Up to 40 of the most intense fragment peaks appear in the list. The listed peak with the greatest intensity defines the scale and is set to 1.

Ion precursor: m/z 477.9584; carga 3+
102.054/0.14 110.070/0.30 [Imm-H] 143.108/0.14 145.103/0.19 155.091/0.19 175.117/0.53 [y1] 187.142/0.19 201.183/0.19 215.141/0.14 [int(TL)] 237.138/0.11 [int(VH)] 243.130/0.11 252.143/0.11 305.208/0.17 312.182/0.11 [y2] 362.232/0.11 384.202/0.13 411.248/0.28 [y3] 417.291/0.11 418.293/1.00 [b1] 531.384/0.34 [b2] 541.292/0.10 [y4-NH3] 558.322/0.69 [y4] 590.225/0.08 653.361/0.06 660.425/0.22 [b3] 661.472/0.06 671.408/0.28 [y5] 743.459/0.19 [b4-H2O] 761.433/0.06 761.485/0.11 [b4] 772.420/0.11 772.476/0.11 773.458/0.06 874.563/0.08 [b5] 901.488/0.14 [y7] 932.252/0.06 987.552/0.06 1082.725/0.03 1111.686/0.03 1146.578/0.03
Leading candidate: (+304.21)-LLETLFVHR
How sure: 99%
Next best: none close
Molecular formula: C60[13C]7H110N17[15N]O16
Calculated mass: 1430.8552 Da
Share of listed intensity explained: 65%
Bonds covered: 8 of 8
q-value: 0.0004
Protein match: Very-long-chain enoyl-CoA reductase (TECR, Q9NZ01)
Organism: Homo sapiens
Stretches of unproven order: none

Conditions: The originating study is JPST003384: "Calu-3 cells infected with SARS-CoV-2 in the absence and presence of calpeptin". Sample from Homo sapiens. Conditions of this sample: strain: Calu-3; material: cells. Enzymatic digestion was performed using trypsin. Mass spectrometer used: TripleTOF 5600.